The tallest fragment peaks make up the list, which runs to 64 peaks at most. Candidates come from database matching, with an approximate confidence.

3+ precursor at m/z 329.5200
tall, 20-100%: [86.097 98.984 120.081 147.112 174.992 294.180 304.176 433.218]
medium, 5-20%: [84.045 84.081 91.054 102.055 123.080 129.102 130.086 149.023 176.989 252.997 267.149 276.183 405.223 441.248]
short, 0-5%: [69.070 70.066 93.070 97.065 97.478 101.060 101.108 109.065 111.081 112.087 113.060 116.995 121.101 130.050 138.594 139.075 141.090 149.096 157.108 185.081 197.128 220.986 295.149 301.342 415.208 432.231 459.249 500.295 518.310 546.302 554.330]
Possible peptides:
- RFEIFFK - 99%
Cleavages seen: 5 of 6
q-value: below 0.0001
Measured neutral mass: 985.538 Da
Stretches of unproven order: R1-F2
Peak labels:
84.045	immonium E-H2O
84.081	immonium K-NH3
86.097	immonium L/I
101.108	immonium K
102.055	immonium E
112.087	immonium R-NH3
120.081	immonium F
129.102	y1-H2O+
130.086	y1-NH3+
147.112	y1+
276.183	a2+
294.180	y2+
304.176	b2+
405.223	a3+
415.208	b3-H2O+
433.218	b3+
441.248	y3+
518.310	a4+
546.302	b4+
554.330	y4+

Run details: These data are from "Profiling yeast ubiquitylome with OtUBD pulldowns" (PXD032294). Sample origin: Saccharomyces cerevisiae. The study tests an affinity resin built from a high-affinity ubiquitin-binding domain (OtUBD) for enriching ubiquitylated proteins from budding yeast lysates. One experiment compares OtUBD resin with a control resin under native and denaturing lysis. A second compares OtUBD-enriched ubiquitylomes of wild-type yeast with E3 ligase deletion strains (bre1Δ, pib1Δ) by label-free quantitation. Experimental condition: material: whole cell lysate, affinity pulldown eluate; medium: YPD; time: mid-exponential phase. enzyme=trypsin. Instrument of acquisition: Q Exactive.